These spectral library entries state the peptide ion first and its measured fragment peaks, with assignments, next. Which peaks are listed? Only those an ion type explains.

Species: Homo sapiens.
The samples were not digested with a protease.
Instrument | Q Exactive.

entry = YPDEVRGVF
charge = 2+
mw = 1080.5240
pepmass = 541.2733
mass  abundance [%]  ion
136.076  43  Imm-Y
166.086  11  y1
185.091  3  int(PD-CO)
213.087  5  int(PD)
233.128  5  a2
261.123  3  b2
342.131  3  int(PDE)
478.278  2  y4
577.348  12  y5
706.386  19  y6
743.343  3  b6-NH3
803.404  4  y7-H2O
821.414  68  y7
918.469  100  y8
1081.525  9  parent
Confidence in the match: 99%

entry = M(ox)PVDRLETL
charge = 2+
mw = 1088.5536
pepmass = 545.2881
mass  abundance [%]  ion
132.102  14  y1
181.097  13  b2-CH4SO
215.140  5  y2-H2O
217.101  6  a2
233.149  24  y2
245.096  7  b2
280.165  6  b3-CH4SO
344.166  5  b3
462.764  3  y8-H2O 2+
470.730  3  b8-H2O 2+
479.736  6  b8 2+
615.296  3  b5
631.375  8  y5
710.380  5  int(PVDRLE)
746.402  50  y6
793.418  12  b7-CH4SO
845.471  57  y7
857.418  24  b7
894.473  10  b8-CH4SO
940.464  3  b8-H2O
941.449  3  b8-NH3
942.521  100  y8
958.461  6  b8
1089.557  23  parent
Confidence in the match: 99%

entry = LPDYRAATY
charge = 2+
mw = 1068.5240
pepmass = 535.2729
mass  abundance [%]  ion
136.076  18  Imm-Y
182.081  18  y1
183.149  8  a2
185.092  4  int(PD-CO)
211.144  4  b2
213.087  7  int(PD)
283.128  8  y2
563.293  3  y5-H2O
581.302  3  y5
674.323  14  int(PDYRAA)
744.368  53  y6
787.411  4  b7
841.388  3  y7-H2O
859.396  76  y7
870.448  2  b8-H2O
888.453  3  b8
938.437  10  y8-H2O
956.453  100  y8
Confidence in the match: 99%